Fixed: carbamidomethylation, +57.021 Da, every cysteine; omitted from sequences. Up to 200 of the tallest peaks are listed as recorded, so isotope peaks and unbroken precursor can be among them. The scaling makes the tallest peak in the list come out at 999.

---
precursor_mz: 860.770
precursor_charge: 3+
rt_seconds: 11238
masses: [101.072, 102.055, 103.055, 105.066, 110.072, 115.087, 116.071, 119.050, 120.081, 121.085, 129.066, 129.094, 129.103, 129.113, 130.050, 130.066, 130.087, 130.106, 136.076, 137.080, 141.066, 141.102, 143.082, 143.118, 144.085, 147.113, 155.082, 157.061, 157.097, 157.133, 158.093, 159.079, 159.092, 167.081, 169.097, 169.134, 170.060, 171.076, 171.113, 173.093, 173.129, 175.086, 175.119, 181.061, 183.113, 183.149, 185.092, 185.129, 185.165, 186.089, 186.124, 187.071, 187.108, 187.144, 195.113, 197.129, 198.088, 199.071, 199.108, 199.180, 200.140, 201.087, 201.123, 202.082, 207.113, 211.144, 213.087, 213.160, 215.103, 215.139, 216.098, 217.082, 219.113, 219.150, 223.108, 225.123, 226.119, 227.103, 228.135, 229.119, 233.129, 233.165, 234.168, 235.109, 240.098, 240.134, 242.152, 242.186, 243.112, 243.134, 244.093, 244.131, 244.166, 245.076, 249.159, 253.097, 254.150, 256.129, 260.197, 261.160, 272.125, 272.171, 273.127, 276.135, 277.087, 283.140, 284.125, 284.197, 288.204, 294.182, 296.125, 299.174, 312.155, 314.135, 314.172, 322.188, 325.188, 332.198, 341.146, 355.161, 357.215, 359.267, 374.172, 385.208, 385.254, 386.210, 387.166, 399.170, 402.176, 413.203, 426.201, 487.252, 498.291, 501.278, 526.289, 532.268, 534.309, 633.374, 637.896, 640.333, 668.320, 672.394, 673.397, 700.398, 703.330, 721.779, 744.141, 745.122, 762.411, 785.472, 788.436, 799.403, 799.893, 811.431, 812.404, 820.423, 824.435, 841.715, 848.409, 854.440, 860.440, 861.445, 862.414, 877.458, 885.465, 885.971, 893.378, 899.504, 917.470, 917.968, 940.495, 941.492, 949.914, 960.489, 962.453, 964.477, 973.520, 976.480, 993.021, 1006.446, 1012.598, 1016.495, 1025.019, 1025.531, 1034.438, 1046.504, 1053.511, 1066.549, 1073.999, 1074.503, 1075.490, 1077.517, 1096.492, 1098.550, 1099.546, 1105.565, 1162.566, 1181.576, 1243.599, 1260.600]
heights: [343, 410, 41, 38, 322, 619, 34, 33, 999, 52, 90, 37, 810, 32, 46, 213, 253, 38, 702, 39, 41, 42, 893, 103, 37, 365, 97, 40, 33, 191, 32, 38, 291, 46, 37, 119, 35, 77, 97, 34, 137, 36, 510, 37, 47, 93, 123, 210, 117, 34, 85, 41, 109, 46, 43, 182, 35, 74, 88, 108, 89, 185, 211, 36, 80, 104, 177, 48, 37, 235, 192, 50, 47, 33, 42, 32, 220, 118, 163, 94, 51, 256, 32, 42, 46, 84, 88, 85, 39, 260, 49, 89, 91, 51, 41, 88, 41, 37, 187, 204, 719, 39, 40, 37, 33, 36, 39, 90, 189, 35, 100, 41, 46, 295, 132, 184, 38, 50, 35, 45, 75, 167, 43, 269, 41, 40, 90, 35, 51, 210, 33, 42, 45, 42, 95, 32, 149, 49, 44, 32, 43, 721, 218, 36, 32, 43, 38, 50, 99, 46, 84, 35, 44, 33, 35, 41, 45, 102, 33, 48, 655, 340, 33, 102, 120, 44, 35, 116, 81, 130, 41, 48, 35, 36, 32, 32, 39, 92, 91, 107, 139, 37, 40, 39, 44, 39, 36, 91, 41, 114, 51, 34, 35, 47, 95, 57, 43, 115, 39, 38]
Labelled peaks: 101.072 immonium Q; 102.055 immonium E; 115.087 a2; 120.081 immonium F; 121.085 immonium F isotope; 129.103 y1-H2O; 130.087 y1-NH3; 143.082 b2; 144.085 b2 isotope; 147.113 y1; 159.092 immonium W; 242.186 y2-H2O; 244.131 a3; 260.197 y2; 272.125 b3; 273.127 b3 isotope; 296.125 internal PTD-H2O; 314.135 internal PTD; 314.172 internal AEL; 325.188 internal NIP; 357.215 a4; 359.267 y3; 385.208 b4; 386.210 b4 isotope; 402.176 internal SQW; 413.203 internal PTDV; 498.291 y9-NH3++; 526.289 internal PTDVL; 672.394 y6; 673.397 y6 isotope; 785.472 y7; 824.435 y15++; 917.470 y16++; 917.968 y16++ isotope; 993.021 y18-CH4SO++; 1012.598 y9; 1025.019 y18++; 1098.550 y19++
Peptide call: AAELFSQWM[+15.9949]ESSGKLNIPTDVLK
Chance of being right: 0.90
Other possibilities: none close
Modified residues: oxidation on M9; Monoisotopic mass: 2579.2941 Da; Cleavages seen: 12 of 22; Protein match: Endoplasmic reticulum aminopeptidase 2 (ERAP2, Q6P179); Location: 770-792; Taxon: Homo sapiens; Neutral mass: 2579.288 Da

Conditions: Sample species: Homo sapiens. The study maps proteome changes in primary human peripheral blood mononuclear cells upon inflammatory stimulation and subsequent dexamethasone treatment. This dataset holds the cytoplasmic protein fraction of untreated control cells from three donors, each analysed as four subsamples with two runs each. Experimental condition: material: peripheral blood mononuclear cells; treatment: untreated control; extract: cytoplasmic proteins; method: LC-MS/MS, Q Exactive. Digestion of the proteins employed trypsin. Fragmentation technique: HCD.